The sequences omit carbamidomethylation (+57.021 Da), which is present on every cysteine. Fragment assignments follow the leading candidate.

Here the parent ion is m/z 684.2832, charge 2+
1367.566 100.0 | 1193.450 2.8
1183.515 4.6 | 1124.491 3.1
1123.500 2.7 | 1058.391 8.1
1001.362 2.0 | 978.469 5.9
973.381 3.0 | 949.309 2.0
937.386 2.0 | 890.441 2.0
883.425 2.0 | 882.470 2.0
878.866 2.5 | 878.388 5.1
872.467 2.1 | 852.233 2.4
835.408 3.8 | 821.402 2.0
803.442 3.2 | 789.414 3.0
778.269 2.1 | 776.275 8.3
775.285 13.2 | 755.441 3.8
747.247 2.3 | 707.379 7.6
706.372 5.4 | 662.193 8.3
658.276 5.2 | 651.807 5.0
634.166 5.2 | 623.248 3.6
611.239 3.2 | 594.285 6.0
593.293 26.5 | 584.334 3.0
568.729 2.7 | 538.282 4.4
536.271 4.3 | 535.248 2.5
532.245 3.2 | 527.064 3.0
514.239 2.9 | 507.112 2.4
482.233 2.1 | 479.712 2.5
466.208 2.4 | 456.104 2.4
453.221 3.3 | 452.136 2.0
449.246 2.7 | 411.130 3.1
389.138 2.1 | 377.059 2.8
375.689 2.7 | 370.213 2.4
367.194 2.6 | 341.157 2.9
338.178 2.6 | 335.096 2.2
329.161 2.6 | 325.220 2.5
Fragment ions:
mz,ion
367.19,y3
593.29,y5
706.37,y6
835.41,y7
482.23,y8 2+
1123.50,y9
662.19,b5
775.29,b6
1001.36,b8
1058.39,b9
Sequence: M[+15.9949]D[-18.0106]CQEIPEGYK
Probability correct: 0.90
Modifications: oxidation on M1 and dehydration on D2; Calculated mass: 1366.5533 Da; Precursor error: -1.1 ppm; Source protein: Filamin-B (Flnb, Q80X90); Residues: 2429-2439; Precursor neutral mass: 1366.552 Da; Stretches of unproven order: M1-D2, P7-E8, Y10-K11

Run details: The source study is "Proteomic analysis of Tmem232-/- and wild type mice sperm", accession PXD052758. The sample was prepared from Mus musculus. Sperm lysed in 8 M urea with protease inhibitors, sonicated, BCA-quantified, trypsin-digested, TMT-labelled; UPLC coupled to timsTOF Pro; MaxQuant search against UniProt mouse. Sample conditions: material: sperm from caudal epididymis; time: 8 weeks old; multiplexed genotypes: Tmem232 knockout and wild type. Proteins were cut into peptides with trypsin. Instrument | timsTOF Pro. Charge deconvolution was applied to those fragments whose charge was readable.